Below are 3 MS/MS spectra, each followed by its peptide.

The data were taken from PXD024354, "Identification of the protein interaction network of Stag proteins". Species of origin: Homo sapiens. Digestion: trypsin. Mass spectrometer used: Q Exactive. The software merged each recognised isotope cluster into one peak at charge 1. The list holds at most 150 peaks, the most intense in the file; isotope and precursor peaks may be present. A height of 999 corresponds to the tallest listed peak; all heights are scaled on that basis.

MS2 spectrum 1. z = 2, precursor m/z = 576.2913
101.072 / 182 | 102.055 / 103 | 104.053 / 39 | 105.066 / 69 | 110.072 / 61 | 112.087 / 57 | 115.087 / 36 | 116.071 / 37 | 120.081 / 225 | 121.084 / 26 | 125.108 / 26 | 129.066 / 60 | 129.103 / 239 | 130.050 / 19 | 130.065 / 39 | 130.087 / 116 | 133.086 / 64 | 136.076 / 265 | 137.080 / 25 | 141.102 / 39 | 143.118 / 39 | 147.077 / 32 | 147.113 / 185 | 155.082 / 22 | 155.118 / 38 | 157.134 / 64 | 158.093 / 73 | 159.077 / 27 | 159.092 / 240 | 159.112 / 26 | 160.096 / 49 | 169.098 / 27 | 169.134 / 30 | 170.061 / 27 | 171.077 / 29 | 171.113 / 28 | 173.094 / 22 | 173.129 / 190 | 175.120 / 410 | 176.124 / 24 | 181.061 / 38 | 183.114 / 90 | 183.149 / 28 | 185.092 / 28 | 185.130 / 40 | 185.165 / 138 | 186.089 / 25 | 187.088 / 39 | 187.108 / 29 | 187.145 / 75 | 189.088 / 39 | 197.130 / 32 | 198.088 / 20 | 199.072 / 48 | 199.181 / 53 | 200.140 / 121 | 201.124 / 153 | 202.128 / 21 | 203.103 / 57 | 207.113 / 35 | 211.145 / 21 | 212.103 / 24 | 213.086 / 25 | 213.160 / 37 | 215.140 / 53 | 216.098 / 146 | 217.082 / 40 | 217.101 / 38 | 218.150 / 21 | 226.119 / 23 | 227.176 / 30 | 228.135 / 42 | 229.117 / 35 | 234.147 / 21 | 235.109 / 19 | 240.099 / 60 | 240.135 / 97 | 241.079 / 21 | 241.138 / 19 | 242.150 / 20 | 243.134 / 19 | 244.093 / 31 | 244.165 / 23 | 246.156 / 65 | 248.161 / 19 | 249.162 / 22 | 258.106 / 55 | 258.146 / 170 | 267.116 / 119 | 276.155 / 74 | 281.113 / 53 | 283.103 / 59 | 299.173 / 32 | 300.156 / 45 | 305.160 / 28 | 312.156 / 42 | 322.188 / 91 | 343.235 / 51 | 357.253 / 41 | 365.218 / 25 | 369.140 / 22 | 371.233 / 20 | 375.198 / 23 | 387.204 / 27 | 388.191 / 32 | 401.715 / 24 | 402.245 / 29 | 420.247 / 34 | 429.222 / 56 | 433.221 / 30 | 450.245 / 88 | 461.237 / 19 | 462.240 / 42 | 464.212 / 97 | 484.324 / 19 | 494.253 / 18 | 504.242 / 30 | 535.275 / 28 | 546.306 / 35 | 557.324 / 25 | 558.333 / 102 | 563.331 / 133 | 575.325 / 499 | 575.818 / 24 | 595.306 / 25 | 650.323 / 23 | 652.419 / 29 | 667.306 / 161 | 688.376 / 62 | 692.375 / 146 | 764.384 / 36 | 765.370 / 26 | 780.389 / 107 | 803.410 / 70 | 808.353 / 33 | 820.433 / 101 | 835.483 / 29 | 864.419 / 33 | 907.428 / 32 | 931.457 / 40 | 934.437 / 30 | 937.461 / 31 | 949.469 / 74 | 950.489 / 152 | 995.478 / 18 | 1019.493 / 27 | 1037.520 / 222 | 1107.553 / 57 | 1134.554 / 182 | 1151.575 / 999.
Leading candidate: KENIYENNK (fairly confident)
Molecular formula: C49H78N14O18
Backbone bonds with an ion: 6 of 8
Measured neutral mass: 1150.568 Da
Order not fixed by the main ion series: K1-E2
Peak assignments: [(1151.575, "p"), (136.076, "imm. Y"), (129.103, "y(1)-H2O"), (147.113, "y(1)"), (258.146, "b(2)"), (667.306, "y(5)"), (130.087, "y(1)-NH3"), (780.389, "y(6)"), (102.055, "imm. E"), (240.135, "b(2)-H2O"), (504.242, "y(4)"), (137.080, "imm. Y iso1"), (375.198, "y(3)"), (241.138, "b(2)-H2O iso1")]

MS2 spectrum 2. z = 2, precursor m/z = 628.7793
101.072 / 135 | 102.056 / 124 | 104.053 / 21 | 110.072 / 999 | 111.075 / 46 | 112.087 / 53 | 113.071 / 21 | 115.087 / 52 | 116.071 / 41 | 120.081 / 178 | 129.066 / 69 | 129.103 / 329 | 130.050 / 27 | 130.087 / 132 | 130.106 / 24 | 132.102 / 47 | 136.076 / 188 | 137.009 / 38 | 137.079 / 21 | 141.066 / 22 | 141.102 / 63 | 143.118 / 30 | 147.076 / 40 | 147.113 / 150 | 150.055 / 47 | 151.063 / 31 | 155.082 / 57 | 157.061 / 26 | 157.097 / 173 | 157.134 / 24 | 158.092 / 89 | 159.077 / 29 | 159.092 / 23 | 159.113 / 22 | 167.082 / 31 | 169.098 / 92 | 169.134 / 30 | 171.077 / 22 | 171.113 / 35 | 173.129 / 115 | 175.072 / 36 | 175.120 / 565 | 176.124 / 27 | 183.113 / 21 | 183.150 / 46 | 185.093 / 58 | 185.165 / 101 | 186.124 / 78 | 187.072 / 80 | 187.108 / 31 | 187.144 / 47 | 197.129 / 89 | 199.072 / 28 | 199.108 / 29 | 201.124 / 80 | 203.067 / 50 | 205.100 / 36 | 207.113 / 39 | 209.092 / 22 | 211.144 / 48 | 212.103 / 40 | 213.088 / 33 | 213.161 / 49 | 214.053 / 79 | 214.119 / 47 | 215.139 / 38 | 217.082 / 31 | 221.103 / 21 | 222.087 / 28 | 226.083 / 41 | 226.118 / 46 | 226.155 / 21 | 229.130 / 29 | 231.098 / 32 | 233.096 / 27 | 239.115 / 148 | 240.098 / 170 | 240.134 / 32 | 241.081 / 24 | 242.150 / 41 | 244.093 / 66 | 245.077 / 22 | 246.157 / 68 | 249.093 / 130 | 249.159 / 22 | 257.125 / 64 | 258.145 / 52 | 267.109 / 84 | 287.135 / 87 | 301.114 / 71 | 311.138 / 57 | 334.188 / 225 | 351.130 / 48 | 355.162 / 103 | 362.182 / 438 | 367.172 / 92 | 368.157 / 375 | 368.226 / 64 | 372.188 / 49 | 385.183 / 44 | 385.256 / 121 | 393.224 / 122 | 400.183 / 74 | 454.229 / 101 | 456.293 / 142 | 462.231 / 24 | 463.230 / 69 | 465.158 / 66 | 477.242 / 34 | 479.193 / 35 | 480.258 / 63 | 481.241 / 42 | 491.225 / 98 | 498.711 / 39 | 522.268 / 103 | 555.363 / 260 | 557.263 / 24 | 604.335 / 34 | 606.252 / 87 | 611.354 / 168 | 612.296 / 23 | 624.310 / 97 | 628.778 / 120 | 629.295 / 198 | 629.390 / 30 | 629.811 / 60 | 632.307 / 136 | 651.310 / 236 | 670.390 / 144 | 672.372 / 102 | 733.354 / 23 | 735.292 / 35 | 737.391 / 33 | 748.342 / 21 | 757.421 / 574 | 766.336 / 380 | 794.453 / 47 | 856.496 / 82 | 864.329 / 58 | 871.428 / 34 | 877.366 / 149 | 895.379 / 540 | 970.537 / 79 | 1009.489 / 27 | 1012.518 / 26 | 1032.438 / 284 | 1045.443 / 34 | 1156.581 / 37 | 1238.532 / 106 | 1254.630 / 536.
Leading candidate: (pyro)-QLHEDEEFAR (confident)
Molecular formula: C54H77N15O20
Backbone bonds with an ion: 8 of 9
Measured neutral mass: 1255.544 Da
Order not fixed by the main ion series: Q1-L2
Peak assignments: [(110.072, "imm. H"), (175.120, "y(1)"), (895.379, "y(7)"), (362.182, "b(3)"), (766.336, "y(6)"), (1032.438, "y(8)"), (651.310, "y(5)"), (334.188, "a(3)"), (120.081, "imm. F"), (877.366, "y(7)-H2O"), (239.115, "int HE-CO"), (101.072, "imm. Q"), (102.056, "imm. E"), (393.224, "y(3)"), (628.778, "p++"), (522.268, "y(4)"), (491.225, "b(4)"), (197.129, "a(2)"), (158.092, "y(1)-NH3"), (606.252, "b(5)"), (267.109, "int HE"), (463.230, "a(4)"), (246.157, "y(2)"), (864.329, "b(7)"), (112.087, "imm. R-NH3"), (111.075, "imm. H iso1"), (207.113, "b(2)-H2O"), (735.292, "b(6)"), (217.082, "int ED-CO"), (229.130, "y(2)-NH3"), (176.124, "y(1) iso1"), (245.077, "int ED")]

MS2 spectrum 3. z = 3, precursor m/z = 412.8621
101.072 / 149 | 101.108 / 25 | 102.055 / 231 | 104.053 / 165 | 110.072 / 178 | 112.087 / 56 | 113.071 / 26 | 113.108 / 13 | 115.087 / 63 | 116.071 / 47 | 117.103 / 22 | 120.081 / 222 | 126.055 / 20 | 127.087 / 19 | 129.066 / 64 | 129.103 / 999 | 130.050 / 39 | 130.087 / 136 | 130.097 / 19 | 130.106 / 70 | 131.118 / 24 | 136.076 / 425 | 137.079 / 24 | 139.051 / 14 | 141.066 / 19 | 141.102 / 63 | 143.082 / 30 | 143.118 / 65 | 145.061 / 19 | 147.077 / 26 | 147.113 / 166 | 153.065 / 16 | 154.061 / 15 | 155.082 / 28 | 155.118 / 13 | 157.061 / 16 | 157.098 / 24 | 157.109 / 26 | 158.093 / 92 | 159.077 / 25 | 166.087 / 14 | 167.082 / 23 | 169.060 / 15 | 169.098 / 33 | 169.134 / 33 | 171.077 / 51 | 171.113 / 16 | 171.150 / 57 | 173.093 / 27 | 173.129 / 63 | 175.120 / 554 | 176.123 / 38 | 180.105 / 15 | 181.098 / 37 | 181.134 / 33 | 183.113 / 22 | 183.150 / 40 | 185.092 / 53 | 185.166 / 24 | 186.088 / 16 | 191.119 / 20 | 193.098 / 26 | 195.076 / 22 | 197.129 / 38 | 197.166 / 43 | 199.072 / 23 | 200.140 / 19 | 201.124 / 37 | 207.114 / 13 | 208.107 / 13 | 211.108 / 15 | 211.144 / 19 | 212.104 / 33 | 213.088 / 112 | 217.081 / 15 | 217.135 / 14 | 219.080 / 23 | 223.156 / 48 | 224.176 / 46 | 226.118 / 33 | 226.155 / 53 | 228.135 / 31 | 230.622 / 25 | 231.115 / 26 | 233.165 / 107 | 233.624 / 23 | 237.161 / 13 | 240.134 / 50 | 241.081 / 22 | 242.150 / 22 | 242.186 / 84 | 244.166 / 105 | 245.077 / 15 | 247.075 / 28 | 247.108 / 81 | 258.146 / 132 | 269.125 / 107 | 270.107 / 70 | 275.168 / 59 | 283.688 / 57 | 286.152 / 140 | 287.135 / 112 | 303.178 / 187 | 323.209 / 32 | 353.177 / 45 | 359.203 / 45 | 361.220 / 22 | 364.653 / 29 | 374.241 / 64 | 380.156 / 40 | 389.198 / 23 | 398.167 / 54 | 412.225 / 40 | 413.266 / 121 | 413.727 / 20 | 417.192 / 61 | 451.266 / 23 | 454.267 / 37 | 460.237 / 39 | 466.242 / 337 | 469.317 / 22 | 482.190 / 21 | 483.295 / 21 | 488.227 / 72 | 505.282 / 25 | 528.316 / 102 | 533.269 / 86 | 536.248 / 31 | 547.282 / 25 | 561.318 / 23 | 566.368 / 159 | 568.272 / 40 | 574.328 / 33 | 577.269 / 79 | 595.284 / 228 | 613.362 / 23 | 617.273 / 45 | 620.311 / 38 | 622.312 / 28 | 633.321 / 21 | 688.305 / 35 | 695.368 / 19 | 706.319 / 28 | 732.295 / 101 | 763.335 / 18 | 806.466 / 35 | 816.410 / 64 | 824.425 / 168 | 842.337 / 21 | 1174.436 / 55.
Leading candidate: MREAEDMVQK (fairly confident)
Molecular formula: C49H85N15O18S2
Backbone bonds with an ion: 7 of 9
Measured neutral mass: 1235.564 Da
Order not fixed by the main ion series: M1-E3
Peak assignments: [(129.103, "y(1)-H2O"), (102.055, "imm. E"), (147.113, "y(1)"), (104.053, "imm. M"), (101.072, "imm. Q"), (130.087, "y(1)-NH3"), (258.146, "y(2)-NH3"), (732.295, "b(6)"), (488.227, "b(4)"), (374.241, "y(3)"), (417.192, "b(3)"), (275.168, "y(2)"), (112.087, "imm. R-NH3"), (617.273, "b(5)"), (460.237, "a(4)"), (620.311, "y(5)"), (101.108, "imm. K"), (505.282, "y(4)"), (389.198, "a(3)")]